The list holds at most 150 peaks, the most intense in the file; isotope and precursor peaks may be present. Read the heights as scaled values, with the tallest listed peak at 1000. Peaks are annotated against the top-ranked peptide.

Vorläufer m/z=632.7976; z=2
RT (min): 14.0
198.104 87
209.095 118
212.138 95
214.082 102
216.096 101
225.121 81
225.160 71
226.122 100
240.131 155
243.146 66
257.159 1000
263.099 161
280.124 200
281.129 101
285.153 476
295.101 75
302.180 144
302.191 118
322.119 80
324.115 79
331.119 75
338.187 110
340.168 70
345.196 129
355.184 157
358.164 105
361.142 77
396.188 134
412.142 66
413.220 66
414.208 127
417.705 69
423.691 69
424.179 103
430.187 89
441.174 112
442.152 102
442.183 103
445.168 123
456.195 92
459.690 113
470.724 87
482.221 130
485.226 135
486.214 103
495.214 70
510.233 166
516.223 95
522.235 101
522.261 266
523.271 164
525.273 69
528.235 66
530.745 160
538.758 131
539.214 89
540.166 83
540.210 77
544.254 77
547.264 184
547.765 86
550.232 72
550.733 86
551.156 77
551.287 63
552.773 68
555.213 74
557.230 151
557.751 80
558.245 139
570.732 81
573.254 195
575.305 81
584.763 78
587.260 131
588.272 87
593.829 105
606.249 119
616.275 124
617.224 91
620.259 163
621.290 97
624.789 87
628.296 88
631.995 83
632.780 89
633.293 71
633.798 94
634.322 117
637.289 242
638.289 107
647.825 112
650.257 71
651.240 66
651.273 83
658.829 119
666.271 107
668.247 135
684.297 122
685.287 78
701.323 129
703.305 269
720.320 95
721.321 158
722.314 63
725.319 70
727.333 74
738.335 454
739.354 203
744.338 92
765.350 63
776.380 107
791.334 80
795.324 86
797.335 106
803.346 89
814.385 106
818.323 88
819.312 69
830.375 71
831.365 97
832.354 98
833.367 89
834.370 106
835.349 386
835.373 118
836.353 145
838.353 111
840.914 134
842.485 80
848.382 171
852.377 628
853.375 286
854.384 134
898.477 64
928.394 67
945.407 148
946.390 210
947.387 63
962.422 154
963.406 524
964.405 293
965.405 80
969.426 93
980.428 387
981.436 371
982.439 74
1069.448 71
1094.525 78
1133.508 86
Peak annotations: 280.124 (y2 +FN), 522.261 (y4 +NK), 637.289 (y5 +D), 738.335 (y6 +T), 852.377 (y7 +N), 980.428 (y8 +Q), 547.264 (y9++ +L), 285.153 (b2 +[Carbamidomethyl]-NL), 628.296 (b5 +QNT), 263.099 (y2-NH3), 620.259 (y5-NH3), 720.320 (y6-H2O), 834.370 (y7-H2O), 835.349 (y7-NH3), 962.422 (y8-H2O), 963.406 (y8-NH3), 396.188 (b3-NH3), 510.233 (b4-NH3), 725.319 (b6-H2O), 558.245 (b9-NH3++), 257.159 (a2), 216.096 (int(NT)), 331.119 (int(NTD)), 547.765 (y9++ iso1), 638.289 (y5 iso1), 836.353 (y7-NH3 iso1), 853.375 (y7 iso1), 854.384 (y7 iso2), 964.405 (y8-NH3 iso1), 965.405 (y8-NH3 iso2), 981.436 (y8 iso1), 982.439 (y8 iso2)
Assignment: [Carbamidomethyl]-NLQNTDNKFN
Estimated confidence: 0.80
Measured neutral mass: 1263.581 Da

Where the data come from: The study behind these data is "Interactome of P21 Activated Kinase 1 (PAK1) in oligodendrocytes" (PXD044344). The sample was sourced from Rattus norvegicus. RIPA lysates of primary rat oligodendrocytes (4 days in vitro); anti-PAK1 immunoprecipitation on protein A/G magnetic beads; short SDS-PAGE, in-gel trypsin digestion, C18 StageTips; nanoElute C18 (Aurora 25 cm) on timsTOF Pro, DDA-PASEF. Conditions of this sample: material: primary oligodendrocyte culture cells; treatment: anti-PAK1 immunoprecipitation; time: 4 days in vitro; extract: PAK1 immunoprecipitate, in-gel trypsin digest. enzyme=trypsin. Recorded on timsTOF Pro.